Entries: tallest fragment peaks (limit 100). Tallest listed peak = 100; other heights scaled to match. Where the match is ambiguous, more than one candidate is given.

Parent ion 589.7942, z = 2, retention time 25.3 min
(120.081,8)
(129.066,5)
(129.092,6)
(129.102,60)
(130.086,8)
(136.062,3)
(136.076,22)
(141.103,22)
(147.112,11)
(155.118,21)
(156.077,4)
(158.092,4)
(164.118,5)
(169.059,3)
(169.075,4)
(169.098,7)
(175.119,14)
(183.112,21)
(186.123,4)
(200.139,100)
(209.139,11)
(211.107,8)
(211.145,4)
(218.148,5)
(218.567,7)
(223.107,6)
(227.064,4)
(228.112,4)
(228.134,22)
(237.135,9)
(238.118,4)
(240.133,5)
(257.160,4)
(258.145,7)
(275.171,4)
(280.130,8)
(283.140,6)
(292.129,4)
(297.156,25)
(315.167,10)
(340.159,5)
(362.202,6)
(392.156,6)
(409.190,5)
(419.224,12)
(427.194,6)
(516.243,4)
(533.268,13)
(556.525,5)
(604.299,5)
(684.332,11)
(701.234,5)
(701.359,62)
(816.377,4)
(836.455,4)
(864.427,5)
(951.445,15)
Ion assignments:
- 147.112: y1 +K
- 275.171: y2 +Q
- 362.202: y3 +S
- 419.224: y4 +G
- 533.268: y5 +N
- 604.299: y6 +A
- 701.359: y7 +P
- 864.427: y8 +Y
- 951.445: y9 +S
- 228.134: b2 +NI
- 315.167: b3 +S
- 129.102: y1-H2O
- 130.086: y1-NH3
- 257.160: y2-H2O
- 258.145: y2-NH3
- 516.243: y5-NH3
- 684.332: y7-NH3
- 211.107: b2-NH3
- 297.156: b3-H2O
- 200.139: a2
- 141.103: internal PA-CO
- 169.098: internal PA
- 283.140: internal PAN
- 340.159: internal PANG
- 427.194: internal PANGS
- 136.076: imm(Y)
Proposed sequence: NISYPANGSQK
Confidence: very high, 99%
Bond coverage: 9 of 10
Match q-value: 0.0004
Measured neutral mass: 1177.574 Da
Specificity: one end was not made by the enzyme
Residues whose order the peaks leave open: N1-I2

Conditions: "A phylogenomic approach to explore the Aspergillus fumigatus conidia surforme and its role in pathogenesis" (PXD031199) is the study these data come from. Recorded for this sample: material: conidial surface peptides (trypsin shaving); medium: potato dextrose agar. Proteins were proteolysed with trypsin. Spectra were acquired on Q Exactive HF.